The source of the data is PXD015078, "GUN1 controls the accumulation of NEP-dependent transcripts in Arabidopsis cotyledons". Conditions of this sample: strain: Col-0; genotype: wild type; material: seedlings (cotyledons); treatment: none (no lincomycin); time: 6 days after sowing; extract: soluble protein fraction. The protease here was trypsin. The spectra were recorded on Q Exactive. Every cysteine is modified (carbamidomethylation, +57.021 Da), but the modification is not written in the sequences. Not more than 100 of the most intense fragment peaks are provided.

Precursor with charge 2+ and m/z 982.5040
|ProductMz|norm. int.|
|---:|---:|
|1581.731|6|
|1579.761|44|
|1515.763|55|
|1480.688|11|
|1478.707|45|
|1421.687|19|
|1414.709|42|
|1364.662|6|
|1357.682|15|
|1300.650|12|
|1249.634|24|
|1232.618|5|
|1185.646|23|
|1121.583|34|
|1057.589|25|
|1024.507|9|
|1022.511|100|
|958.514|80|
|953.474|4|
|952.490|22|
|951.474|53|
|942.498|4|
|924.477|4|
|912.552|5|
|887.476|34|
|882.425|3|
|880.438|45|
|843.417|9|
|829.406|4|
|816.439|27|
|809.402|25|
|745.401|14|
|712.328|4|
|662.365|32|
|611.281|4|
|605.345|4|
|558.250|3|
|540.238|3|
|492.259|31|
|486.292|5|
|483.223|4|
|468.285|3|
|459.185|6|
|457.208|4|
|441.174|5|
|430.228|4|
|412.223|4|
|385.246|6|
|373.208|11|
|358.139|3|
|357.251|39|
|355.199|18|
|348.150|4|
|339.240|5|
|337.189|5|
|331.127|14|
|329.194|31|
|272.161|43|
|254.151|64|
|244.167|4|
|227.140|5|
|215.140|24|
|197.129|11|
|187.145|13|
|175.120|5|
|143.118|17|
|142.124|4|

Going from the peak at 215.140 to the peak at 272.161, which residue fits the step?
Measured gap 57.021 versus residue mass 57.021: a match to glycine (G).

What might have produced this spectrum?
LTGITGGDQVAAAM[Oxidation]GIYGPR (near certain, 99%)

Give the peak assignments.
y1 at 175.12 | a2 at 187.15 | b2-H2O at 197.13 | b2 at 215.14 | a3 at 244.17 | b3-H2O at 254.15 | b3 at 272.16 | y3 at 329.19 | internal TGGD at 331.13 | a4 at 357.25 | internal GGDQ at 358.14 | internal TGIT at 373.21 | b4 at 385.25 | b5-H2O at 468.29 | b5 at 486.29 | y4 at 492.26 | y5 at 605.35 | y6 at 662.37 | y7-CH4SO at 745.40 | y7 at 809.40 | y8-CH4SO at 816.44 | b9 at 843.42 | y8 at 880.44 | y9-CH4SO at 887.48 | b10-H2O at 924.48 | b10 at 942.50 | y9 at 951.47 | y10-CH4SO at 958.51 | y10 at 1022.51 | y11-CH4SO at 1057.59 | y11 at 1121.58 | y12-CH4SO at 1185.65 | y12-NH3 at 1232.62 | y12 at 1249.63 | y14-CH4SO at 1357.68 | y13 at 1364.66 | y15-CH4SO at 1414.71 | y14 at 1421.69 | y15 at 1478.71 | y16-CH4SO at 1515.76 | y16 at 1579.76

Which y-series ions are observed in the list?
y1, y3, y4, y5, y6, y7, y8, y9, y10, y11, y12, y13, y14, y15 and y16.

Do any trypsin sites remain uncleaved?
There are none.

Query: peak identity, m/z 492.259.
At m/z 492.259 the ion is y4, which denotes the last 4 residues (YGPR), charge 1+.

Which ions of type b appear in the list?
b2, b3, b4, b5, b9 and b10.